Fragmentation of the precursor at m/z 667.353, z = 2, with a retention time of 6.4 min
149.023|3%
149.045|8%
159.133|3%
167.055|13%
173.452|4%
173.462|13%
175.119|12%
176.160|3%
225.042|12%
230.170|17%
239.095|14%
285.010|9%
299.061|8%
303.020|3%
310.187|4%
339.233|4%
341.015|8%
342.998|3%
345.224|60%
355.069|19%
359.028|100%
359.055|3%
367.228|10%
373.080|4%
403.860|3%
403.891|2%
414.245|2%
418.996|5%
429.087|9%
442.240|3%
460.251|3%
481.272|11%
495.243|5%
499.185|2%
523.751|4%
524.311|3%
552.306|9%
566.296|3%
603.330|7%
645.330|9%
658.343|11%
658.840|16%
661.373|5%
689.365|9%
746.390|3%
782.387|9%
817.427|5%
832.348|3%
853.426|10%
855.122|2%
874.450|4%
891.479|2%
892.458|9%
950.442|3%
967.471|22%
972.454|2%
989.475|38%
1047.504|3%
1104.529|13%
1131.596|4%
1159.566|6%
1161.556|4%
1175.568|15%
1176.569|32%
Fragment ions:
  175.119 y1
  345.224 y3
  460.251 y4
  645.330 y7
  782.387 y8
  853.426 y9
  967.471 y10
  367.228 b1
  481.272 b2
  552.306 b3
  689.365 b4
  746.390 b5
  817.427 b6
  874.450 b7
  989.475 b8
  495.243 b8²⁺
  523.751 b9²⁺
  442.240 y4-H2O
  950.442 y10-NH3
  972.454 b8-NH3
  339.233 a1
  524.311 a3
  661.373 a4
  658.343 prec-H2O²⁺
  658.840 prec-NH3²⁺
  230.170 intact tag
Candidate sequences:
* (+229.16)-HNAHGAGN(+0.98)GLR (99%)
Modified residues: a TMT 6/10/11-plex tag on the N-terminus and deamidation on N8
Formula: C52[13C]4H89N20[15N]O17
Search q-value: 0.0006

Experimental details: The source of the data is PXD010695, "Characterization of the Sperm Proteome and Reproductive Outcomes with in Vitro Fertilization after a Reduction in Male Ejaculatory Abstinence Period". Species of origin: Homo sapiens. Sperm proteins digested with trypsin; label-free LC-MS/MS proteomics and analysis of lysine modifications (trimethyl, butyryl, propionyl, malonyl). Sample details: material: sperm from semen; clinical group: normal. The proteins had been digested by trypsin. Instrument: Orbitrap Fusion (fragmentation by HCD).